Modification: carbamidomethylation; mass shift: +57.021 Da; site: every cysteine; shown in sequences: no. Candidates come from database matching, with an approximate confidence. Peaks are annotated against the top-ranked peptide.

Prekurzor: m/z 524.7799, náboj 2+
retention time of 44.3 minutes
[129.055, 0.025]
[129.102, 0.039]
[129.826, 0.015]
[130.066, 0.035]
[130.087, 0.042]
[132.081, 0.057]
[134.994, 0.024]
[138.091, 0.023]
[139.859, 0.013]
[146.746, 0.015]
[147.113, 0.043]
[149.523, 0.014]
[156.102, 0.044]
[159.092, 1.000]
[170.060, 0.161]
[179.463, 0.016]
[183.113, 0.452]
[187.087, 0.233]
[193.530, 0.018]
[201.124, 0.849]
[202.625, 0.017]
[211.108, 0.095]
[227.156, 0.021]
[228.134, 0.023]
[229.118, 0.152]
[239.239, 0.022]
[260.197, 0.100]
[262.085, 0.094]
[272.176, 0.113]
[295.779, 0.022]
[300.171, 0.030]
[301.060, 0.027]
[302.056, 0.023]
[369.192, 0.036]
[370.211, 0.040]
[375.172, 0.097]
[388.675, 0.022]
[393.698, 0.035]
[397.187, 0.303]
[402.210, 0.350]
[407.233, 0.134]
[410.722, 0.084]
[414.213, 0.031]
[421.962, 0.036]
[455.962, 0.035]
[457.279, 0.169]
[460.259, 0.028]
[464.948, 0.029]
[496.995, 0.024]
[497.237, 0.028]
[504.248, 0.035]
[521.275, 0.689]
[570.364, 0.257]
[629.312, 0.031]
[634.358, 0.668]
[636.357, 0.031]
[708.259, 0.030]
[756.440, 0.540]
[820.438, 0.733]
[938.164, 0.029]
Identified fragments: immonium W 159.092 | a2 201.124 | y6 820.438 | y4 521.275 | y5 634.358 | y6-CH4SO 756.440 | y6-NH3^2+ 402.210 | b3-H2O 397.187 | y5-CH4SO 570.364 | y4-CH4SO 457.279 | b2 229.118 | y3 407.233 | int. WL-CO 272.176 | y2 260.197 | int. LNM(+15.99) 375.172 | b2-H2O 211.108 | int. NM(+15.99) 262.085 | y6^2+ 410.722 | y1 147.113 | y1-NH3 130.087 | y1-H2O 129.102 | y4-NH3 504.248 | int. WLN 414.213 | int. WL 300.171 | y7^2+ 460.259 | int. LN 228.134
Proposed peptide: EVWLNM(+15.99)LK (secure)
Chemical formula: C48H77N11O13S; Calculated monoisotopic mass: 1047.5423 Da; Bonds covered: 7 of 7; Protein match: G1/S-specific cyclin-E2 (CCNE2, O96020); Position in protein: 112-119; Organism: Homo sapiens; Residues whose order the peaks leave open: none

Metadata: The sample comes from Homo sapiens. The digestion used trypsin. Fragmentation by HCD.